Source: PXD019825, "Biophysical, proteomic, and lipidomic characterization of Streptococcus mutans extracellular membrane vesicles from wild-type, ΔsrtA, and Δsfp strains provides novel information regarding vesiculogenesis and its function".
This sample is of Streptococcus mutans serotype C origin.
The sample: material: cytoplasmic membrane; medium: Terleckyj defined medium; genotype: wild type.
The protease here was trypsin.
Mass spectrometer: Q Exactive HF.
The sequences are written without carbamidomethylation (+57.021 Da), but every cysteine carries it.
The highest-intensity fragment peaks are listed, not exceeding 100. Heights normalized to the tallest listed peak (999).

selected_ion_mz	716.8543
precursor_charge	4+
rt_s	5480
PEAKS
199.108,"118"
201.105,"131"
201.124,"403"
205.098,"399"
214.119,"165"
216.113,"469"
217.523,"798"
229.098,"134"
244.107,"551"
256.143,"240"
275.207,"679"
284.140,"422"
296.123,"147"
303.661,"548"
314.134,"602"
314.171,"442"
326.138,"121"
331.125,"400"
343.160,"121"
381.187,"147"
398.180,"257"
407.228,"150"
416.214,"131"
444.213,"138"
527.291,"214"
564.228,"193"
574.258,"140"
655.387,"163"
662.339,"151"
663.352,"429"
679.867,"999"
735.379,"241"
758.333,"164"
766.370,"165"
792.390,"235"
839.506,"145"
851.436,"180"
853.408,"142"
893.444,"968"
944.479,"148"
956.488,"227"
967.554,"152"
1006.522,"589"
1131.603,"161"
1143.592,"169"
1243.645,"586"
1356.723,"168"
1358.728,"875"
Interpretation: FGLPTDYSPWNVEPMYQALKHDKK (0.90)
Modifications: none; Elemental formula: C133H194N32O37S; Monoisotopic mass: 2863.4003 Da; Mass error: -4.3 ppm; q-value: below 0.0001; Protein: 3-dehydroquinate synthase (aroB, Q8DUW2); Neutral mass: 2863.388 Da; Order taken from the database: F1-G2, L3-E13, P14-Y16, A18-L19, H21-D22
Matched peaks:
679.867 → y11++
1358.728 → y11
275.207 → y2
314.134 → int PTD
1243.645 → y10-H2O
205.098 → b2
398.180 → int PWN
735.379 → y12-H2O++
527.291 → y4
564.228 → int PTDYS
655.387 → y5
967.554 → y8
381.187 → int KHD
296.123 → int PTD-H2O
839.506 → y7
343.160 → int NVE